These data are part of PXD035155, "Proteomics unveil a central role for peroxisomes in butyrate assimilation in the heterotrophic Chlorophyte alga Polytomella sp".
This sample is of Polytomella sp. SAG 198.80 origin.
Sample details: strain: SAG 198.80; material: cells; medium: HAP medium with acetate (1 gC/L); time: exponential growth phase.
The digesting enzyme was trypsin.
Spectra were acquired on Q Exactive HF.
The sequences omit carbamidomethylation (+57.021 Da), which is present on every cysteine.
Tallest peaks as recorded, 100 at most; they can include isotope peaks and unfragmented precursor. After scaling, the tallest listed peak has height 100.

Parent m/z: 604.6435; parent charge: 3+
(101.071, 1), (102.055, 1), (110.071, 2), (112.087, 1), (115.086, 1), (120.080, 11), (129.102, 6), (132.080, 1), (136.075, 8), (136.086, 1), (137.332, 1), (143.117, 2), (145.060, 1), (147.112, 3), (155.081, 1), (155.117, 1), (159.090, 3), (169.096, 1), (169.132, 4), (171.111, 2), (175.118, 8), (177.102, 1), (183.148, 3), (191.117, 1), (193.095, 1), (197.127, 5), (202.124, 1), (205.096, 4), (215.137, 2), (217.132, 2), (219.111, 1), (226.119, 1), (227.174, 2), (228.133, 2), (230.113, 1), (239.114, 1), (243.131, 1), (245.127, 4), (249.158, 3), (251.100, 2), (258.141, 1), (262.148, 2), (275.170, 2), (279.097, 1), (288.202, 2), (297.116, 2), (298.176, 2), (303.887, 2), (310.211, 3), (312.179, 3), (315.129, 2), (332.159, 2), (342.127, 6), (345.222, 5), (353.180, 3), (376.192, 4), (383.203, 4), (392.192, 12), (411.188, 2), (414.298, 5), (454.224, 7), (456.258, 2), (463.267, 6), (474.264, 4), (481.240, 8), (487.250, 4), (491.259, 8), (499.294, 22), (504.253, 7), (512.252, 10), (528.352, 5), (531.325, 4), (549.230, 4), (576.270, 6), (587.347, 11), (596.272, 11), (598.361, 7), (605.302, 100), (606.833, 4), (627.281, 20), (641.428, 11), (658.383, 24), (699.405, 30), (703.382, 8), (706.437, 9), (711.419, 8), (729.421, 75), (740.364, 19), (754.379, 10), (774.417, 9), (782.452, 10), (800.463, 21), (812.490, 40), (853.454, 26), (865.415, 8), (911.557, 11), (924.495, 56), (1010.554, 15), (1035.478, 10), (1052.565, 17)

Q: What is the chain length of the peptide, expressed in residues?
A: 16 residues.

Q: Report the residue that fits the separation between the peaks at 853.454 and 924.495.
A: The gap equals 71.041 and corresponds to alanine (A), which has a residue mass of 71.037.

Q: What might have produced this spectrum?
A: FGTPDELKALIDEAHR (prob. 99%)

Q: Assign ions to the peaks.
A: 175.118 [y1], 312.179 [y2], 512.252 [y4], 627.281 [y5], 740.364 [y6], 853.454 [y7], 924.495 [y8], 1052.565 [y9], 205.096 [b2], 454.224 [y8-NH3^2+], 177.102 [a2], 342.127 [internal-PDE], 102.055 [imm(E)], 110.071 [imm(H)], 112.087 [imm(R-NH3)], 120.080 [imm(F)]

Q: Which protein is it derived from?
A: 1,4-alpha-glucan branching enzyme (PPAR00522_LOCUS14959, A0A7S0YKA0, Polytomella parva), residues 432 to 447.